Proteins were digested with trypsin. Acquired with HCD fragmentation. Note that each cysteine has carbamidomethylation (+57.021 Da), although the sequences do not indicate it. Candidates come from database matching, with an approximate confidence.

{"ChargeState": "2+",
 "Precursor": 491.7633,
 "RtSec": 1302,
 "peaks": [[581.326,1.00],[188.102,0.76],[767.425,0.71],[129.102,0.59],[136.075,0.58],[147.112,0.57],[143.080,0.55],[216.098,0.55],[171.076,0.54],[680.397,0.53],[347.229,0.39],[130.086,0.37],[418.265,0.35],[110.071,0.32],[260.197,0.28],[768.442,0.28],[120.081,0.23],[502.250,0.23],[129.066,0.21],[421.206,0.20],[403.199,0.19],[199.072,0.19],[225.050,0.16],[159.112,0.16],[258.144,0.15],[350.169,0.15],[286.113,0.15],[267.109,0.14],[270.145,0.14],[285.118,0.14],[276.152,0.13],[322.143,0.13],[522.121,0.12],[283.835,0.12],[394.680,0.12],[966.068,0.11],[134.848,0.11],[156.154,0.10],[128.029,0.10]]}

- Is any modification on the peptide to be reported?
  No, none.

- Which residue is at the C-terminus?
  Lysine (K)

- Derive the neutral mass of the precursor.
  Taking the proton mass 1.00728 off the m/z and then multiplying by 2 gives 981.512 Da.

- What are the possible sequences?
  1. NTSVYASIK [0.99]

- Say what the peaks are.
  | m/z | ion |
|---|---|
| 581.326 | y5 |
| 188.102 | a2 |
| 767.425 | y7 |
| 129.102 | y1-H2O |
| 136.075 | imm(Y) |
| 147.112 | y1 |
| 216.098 | b2 |
| 680.397 | y6 |
| 347.229 | y3 |
| 130.086 | y1-NH3 |
| 418.265 | y4 |
| 260.197 | y2 |
| 421.206 | int SVYA |
| 199.072 | b2-NH3 |
| 350.169 | int SVY |
| 285.118 | b3-H2O |
| 322.143 | int YAS |

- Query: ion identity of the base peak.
  The signal at m/z 581.326 is annotated y5: the last 5 residues (YASIK), charge 1+.

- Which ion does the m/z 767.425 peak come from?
  The annotation at m/z 767.425 is y7, which stands for the last 7 residues (SVYASIK), charge 1+.

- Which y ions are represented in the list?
  y1, y2, y3, y4, y5, y6 and y7.

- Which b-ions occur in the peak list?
  b2.